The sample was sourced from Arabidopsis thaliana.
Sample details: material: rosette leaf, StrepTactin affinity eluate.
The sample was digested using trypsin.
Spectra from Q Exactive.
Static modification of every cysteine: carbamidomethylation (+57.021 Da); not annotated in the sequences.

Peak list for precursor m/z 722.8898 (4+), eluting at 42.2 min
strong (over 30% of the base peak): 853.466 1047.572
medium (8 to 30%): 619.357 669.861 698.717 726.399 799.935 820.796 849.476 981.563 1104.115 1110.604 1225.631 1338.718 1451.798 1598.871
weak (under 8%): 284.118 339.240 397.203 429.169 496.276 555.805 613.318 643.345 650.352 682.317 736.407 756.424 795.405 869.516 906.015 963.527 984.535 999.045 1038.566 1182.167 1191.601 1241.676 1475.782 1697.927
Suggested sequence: GNEQPGVIPADLVFIIDEKPHPVFTR (99%)
Error: +2.4 ppm
Share of listed intensity explained: 93%
Bond coverage: 17 of 25
Order taken from the database: G1-Q4, G6-V7, P22-R26
Assignments:
1047.57: y18²⁺
853.47: y7
1598.87: y13
799.94: y13²⁺
1338.72: y11
1225.63: y10
1451.80: y12
698.72: y18³⁺
1104.12: y19²⁺
1110.60: y9
669.86: y11²⁺
726.40: y12²⁺
619.36: y5
849.48: y14²⁺
820.80: y22³⁺
981.56: y8
999.05: y17²⁺
756.42: y6
1697.93: y14
963.53: y16²⁺
643.35: internal-PADLVF
1182.17: y21²⁺
496.28: internal-PADLV
613.32: y10²⁺
1038.57: y18-H2O²⁺
906.02: y15²⁺
736.41: y19³⁺
555.81: y9²⁺
682.32: b7
429.17: b4
1191.60: b12
795.41: b8